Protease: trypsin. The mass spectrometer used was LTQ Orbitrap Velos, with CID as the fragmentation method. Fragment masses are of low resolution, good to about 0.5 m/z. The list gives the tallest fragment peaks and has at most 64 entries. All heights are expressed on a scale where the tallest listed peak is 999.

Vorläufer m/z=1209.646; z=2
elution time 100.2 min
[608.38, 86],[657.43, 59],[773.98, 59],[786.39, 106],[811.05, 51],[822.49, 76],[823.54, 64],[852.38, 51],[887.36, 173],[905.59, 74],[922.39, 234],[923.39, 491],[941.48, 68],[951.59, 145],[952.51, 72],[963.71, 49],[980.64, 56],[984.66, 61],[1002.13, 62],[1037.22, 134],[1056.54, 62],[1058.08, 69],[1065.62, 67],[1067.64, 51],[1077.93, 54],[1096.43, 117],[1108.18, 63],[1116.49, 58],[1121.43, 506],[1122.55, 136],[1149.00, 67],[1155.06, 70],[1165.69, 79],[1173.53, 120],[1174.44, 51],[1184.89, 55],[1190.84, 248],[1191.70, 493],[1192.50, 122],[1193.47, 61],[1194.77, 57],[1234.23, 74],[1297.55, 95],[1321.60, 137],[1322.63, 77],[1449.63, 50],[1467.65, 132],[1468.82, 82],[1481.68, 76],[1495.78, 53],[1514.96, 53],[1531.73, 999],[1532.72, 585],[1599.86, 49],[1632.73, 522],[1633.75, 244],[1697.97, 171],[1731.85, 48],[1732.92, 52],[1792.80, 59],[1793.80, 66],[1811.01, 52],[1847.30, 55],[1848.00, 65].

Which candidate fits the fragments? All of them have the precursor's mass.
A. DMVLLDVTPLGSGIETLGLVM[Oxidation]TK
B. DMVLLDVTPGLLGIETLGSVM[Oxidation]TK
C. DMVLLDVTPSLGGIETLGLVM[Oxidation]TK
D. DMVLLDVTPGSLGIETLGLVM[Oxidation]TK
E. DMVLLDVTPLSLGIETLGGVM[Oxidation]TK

It's E: DMVLLDVTPLSLGIETLGGVM[Oxidation]TK.

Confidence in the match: 0.99
Peak identities: 608.38: y6, 822.49: y8, 951.59: y9, 1121.43: y11, 1321.60: y13, 1531.73: y15, 1632.73: y16, 1731.85: y17, 980.64: y19++, 1037.22: y20++, 786.39: b7, 887.36: b8, 1297.55: b12, 1467.65: b14, 1697.97: b16, 1811.01: b17, 1449.63: b14-H2O, 1792.80: b17-H2O, 952.51: y9 isotope, 1122.55: y11 isotope, 1322.63: y13 isotope, 1468.82: b14 isotope, 1532.72: y15 isotope, 1633.75: y16 isotope, 1732.92: y17 isotope, 1793.80: b17-H2O isotope